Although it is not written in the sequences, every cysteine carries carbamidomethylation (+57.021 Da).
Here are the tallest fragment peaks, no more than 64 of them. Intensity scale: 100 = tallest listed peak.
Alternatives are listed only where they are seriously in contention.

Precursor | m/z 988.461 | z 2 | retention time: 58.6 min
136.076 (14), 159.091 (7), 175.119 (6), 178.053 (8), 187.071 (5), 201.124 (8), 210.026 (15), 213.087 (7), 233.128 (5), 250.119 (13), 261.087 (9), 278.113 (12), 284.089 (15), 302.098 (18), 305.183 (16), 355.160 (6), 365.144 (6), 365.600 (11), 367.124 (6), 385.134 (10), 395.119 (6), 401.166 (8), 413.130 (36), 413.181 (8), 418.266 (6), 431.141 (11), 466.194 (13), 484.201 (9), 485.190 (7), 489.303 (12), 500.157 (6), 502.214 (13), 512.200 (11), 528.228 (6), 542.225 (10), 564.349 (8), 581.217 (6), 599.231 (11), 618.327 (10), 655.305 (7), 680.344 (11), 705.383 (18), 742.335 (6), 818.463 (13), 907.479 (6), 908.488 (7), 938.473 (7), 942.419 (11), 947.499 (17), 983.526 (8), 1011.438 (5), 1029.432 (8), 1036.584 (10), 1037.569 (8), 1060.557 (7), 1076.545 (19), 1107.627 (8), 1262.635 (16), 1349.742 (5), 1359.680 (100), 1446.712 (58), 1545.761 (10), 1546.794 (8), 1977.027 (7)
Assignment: EN[+0.9840]GEVSPWEELSEALSAK
Match probability: 95%
Mods: deamidation on N2 | Calculated monoisotopic mass: 1974.9058 Da | Bonds covered: 12 of 17 | Source protein: Coilin (COIL, Q8RWK8) | Measured neutral mass: 1974.907 Da | Residues whose order the peaks leave open: E1-G3, S12-E13, S16-K18
Peaks accounted for: 305.183 (y3+) | 418.266 (y4+) | 489.303 (y5+) | 705.383 (y7+) | 818.463 (y8+) | 947.499 (y9+) | 1076.545 (y10+) | 1262.635 (y11+) | 1359.680 (y12+) | 680.344 (y12++) | 1446.712 (y13+) | 302.098 (b3+) | 431.141 (b4+) | 201.124 (y2-NH3+) | 284.089 (b3-H2O+) | 413.130 (b4-H2O+) | 512.200 (b5-H2O+) | 599.231 (b6-H2O+) | 187.071 (internal GE) | 401.166 (internal N[+0.9840]GEV) | 413.181 (internal PWE) | 542.225 (internal PWEE) | 655.305 (internal PWEEL) | 742.335 (internal PWEELS) | 159.091 (Imm-W)

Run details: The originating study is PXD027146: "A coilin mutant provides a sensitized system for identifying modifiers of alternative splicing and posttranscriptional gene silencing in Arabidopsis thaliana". Sample origin: Arabidopsis thaliana. The sample: strain: Col-0; material: seedlings; time: 2 weeks old. Digestion enzyme: trypsin. Mass spectrometer Q Exactive, fragmentation HCD.